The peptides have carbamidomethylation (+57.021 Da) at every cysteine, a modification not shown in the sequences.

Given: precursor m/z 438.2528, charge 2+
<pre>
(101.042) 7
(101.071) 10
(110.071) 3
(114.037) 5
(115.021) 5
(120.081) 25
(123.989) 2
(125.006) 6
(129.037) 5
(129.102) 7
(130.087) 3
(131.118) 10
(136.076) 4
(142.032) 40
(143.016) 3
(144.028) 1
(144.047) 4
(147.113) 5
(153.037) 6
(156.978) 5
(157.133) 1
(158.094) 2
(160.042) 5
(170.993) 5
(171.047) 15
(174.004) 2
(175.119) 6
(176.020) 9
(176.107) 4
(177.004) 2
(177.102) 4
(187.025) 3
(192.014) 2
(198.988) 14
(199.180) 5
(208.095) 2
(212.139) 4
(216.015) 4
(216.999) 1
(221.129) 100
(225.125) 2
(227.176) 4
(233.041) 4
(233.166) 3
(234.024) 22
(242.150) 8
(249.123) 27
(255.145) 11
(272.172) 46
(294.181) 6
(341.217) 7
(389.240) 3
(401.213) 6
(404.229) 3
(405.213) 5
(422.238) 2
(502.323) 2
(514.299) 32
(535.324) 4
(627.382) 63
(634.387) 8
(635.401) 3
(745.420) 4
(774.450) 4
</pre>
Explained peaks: y1 175.119, y2 272.172, y3 401.213, y4 514.299, y5 627.382, y6 774.450, b2 249.123, y1-NH3 158.094, y2-NH3 255.145, a2 221.129, int. LL-CO 199.180, int. LL 227.176, imm(F) 120.081
ID: TFLLEPR (very strong)
Monoisotopic mass: 874.4913 Da
Mass error: -0.2 ppm
Backbone bonds with an ion: 6 of 6
Neutral mass: 874.491 Da
Order not fixed by the main ion series: none

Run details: Protease used: trypsin. Measurements were performed with Orbitrap Fusion as the instrument. Peaks come from MaxQuant's processed lists, in which most multiply charged fragments are given as 1+.